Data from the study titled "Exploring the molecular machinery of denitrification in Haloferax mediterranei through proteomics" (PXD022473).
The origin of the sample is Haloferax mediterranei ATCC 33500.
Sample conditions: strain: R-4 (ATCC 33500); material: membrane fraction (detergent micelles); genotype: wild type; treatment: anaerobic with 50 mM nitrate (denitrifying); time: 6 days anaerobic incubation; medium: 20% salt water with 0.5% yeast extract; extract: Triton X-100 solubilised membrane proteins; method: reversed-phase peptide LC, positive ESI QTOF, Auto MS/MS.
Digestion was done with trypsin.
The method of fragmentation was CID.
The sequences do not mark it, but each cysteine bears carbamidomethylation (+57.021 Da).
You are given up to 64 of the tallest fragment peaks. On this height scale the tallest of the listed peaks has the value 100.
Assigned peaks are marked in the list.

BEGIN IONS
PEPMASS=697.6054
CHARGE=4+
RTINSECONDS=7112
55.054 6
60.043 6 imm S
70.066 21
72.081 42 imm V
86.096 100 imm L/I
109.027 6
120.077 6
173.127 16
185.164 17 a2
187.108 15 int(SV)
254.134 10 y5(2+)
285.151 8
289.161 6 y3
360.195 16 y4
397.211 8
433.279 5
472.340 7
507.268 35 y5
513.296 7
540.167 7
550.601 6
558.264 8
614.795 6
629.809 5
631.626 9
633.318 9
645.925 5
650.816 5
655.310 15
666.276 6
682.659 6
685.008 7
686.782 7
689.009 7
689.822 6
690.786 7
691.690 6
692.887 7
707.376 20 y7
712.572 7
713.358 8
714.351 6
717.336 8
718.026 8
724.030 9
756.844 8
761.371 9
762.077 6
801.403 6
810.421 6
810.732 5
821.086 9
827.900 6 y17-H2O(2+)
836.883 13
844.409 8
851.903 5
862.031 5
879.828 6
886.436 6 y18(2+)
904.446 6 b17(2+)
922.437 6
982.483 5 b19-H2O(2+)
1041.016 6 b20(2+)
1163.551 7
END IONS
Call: VLDKFDQGIVDGVVNGISSVSLFAGGR, carrying a calcium ion in place of two protons (+37.947 Da) at an undetermined site 0.40; or anything else 0.60
Precursor neutral mass: 2786.392 Da